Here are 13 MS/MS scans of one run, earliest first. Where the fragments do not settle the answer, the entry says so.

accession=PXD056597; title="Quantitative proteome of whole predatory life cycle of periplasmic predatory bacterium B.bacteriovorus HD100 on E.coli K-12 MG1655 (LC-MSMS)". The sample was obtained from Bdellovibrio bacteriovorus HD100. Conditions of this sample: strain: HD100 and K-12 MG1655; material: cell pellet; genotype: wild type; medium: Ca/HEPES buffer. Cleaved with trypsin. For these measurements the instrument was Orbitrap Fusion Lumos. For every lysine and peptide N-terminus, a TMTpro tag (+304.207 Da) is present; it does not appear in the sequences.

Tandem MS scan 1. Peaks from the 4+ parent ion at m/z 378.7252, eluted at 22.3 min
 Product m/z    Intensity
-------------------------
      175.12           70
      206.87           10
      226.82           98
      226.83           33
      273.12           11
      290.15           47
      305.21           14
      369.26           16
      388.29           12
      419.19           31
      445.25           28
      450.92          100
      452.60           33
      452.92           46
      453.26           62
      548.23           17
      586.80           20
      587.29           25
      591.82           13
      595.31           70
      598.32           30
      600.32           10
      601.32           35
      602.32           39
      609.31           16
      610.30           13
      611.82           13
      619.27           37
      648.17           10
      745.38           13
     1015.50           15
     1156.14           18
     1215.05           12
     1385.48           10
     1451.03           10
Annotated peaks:
mz,ion
175.12,y1
273.12,y2-NH3
290.15,y2
305.21,cleaved tag
369.26,b1++
419.19,y3
548.23,y4
619.27,y5
Call: KRAEEDR
Certainty: confident

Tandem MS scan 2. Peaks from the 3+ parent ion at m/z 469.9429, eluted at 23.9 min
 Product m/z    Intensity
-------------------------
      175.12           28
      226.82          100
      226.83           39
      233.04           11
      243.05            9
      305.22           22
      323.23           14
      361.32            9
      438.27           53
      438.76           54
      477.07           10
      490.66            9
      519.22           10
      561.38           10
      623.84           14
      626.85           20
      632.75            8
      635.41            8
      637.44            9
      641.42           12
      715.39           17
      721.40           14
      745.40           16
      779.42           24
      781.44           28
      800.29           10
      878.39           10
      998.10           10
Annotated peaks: no ion series assigned
Call: unknown

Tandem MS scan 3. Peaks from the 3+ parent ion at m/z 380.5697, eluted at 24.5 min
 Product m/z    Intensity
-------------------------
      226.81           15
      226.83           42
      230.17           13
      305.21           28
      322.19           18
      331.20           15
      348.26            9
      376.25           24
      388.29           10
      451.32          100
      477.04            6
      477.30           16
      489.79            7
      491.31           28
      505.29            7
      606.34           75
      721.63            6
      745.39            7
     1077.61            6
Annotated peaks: no ion series assigned
Call: no reliable match

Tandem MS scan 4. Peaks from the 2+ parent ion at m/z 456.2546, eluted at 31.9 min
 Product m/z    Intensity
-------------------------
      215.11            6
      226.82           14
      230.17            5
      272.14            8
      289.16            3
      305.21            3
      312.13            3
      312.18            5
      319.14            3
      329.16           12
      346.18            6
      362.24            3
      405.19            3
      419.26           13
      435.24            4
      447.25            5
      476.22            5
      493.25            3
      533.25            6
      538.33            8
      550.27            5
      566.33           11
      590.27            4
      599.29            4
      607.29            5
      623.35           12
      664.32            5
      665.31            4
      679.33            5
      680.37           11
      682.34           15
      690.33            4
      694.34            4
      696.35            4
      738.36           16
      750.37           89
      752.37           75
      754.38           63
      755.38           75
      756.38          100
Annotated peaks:
mz,ion
215.11,y2-NH3
272.14,y3-NH3
289.16,y3
305.21,cleaved tag
329.16,y4-NH3
346.18,y4
362.24,b1
419.26,b2
447.25,prec-H2O++
476.22,y5-NH3
493.25,y5
533.25,y6-NH3
538.33,a3
550.27,y6
566.33,b3
623.35,b4
680.37,b5
Call: GGFGGGR
Certainty: fairly confident

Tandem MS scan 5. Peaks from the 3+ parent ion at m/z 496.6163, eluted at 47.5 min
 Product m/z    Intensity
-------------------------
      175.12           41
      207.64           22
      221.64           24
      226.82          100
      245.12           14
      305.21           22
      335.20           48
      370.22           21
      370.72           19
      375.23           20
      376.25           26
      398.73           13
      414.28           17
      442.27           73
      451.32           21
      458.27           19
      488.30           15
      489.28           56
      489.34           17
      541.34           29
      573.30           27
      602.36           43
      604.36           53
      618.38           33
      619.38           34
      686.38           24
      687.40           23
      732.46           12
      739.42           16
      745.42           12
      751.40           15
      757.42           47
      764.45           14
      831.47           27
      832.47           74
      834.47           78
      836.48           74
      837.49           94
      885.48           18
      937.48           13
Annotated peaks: no ion series assigned
Call: no peptide assigned

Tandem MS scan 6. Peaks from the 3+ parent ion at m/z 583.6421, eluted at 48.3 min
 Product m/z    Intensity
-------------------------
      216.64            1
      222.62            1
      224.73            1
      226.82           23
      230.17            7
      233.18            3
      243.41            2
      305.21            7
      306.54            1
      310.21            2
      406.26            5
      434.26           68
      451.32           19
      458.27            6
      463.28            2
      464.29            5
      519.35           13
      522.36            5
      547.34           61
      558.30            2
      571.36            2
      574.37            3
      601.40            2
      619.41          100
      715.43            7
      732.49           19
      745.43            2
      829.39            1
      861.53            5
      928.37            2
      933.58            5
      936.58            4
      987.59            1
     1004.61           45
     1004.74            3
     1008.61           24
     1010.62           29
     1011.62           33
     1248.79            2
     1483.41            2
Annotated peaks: no ion series assigned
Call: no peptide assigned

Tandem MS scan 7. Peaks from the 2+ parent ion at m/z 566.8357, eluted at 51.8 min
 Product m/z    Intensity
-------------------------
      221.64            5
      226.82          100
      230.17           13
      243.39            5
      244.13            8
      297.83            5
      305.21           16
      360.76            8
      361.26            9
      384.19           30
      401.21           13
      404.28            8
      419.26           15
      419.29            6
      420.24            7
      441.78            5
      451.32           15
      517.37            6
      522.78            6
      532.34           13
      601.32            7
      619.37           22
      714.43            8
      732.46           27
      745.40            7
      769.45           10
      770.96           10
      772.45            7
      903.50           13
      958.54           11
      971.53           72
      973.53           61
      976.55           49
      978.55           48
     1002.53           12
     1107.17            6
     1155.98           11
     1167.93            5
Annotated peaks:
mz,ion
305.21,cleaved tag
384.19,y3-NH3
401.21,y3
419.26,b1
532.34,b2
601.32,y5
619.37,b3
714.43,y6
732.46,b4
958.54,b6
Call: NLSLPER
Certainty: leaning

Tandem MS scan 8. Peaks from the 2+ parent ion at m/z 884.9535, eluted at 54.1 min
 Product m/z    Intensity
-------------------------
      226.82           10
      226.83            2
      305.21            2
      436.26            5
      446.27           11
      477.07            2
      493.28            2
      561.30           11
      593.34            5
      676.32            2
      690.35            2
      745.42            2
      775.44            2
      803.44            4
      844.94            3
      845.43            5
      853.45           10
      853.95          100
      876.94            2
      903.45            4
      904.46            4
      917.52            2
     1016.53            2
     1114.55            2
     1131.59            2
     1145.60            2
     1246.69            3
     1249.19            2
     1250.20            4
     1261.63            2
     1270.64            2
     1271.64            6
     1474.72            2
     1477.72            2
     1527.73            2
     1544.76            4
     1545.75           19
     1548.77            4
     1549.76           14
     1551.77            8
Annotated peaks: no ion series assigned
Call: not identified

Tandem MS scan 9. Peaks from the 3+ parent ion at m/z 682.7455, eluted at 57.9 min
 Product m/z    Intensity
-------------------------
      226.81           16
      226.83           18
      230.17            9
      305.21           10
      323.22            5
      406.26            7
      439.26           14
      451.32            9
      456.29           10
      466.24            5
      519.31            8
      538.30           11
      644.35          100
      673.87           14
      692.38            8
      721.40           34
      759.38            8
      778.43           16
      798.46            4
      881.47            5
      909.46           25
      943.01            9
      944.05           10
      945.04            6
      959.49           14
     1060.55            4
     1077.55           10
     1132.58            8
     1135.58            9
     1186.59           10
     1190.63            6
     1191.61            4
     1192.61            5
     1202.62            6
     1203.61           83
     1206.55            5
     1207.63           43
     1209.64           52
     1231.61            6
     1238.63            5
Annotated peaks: no ion series assigned
Call: none found

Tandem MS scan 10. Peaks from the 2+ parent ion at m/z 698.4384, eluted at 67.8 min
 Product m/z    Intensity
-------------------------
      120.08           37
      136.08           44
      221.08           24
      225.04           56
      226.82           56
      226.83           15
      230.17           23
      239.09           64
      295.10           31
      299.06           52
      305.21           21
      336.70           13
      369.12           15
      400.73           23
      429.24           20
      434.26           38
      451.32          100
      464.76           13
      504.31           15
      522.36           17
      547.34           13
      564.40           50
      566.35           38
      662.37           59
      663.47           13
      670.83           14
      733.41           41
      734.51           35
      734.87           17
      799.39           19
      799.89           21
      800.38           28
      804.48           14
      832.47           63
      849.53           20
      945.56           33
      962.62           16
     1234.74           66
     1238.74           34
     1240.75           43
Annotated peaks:
mz,ion
305.21,cleaved tag
434.26,b1
451.32,y1
547.34,b2
564.40,y2
663.47,y3
733.41,b4
804.48,a5
832.47,b5
849.53,y5
945.56,b6
962.62,y6
Call: ELADVIK
Certainty: tentative

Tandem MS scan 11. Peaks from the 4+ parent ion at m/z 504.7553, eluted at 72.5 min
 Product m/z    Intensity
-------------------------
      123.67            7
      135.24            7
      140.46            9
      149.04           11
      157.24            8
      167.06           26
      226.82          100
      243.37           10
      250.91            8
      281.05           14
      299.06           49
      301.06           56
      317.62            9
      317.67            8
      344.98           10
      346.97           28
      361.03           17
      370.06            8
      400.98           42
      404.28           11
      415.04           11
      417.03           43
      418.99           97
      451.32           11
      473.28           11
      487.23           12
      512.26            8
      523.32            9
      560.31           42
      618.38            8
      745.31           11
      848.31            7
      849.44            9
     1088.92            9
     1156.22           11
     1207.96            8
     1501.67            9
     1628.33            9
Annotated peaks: no ion series assigned
Call: no reliable match

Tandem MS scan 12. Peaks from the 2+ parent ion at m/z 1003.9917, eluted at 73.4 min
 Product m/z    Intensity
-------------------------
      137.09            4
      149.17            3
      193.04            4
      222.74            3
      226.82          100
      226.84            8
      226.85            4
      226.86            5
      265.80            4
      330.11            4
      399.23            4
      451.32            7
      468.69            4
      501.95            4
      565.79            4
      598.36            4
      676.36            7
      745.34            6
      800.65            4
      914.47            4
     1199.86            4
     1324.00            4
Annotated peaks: no ion series assigned
Call: none found

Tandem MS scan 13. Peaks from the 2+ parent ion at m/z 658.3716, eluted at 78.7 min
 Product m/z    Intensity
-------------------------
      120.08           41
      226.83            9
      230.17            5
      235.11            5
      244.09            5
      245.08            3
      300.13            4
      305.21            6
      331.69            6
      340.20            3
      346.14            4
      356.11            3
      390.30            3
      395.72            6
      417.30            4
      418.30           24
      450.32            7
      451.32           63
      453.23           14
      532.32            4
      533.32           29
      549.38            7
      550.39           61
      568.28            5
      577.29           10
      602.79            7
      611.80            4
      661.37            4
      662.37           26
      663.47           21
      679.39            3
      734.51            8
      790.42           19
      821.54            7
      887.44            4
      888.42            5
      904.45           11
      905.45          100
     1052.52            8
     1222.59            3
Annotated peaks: no ion series assigned
Call: no peptide assigned
Some peaks fit a peptide that may have been co-isolated: IDEQDFTSALVK (3+, m/z 658.71): y1 451.32, b2 533.32, y2 550.39, b3 662.37, y3 663.47, y4 734.51, b4 790.42, y5 821.54, b5 905.45, b6 1052.52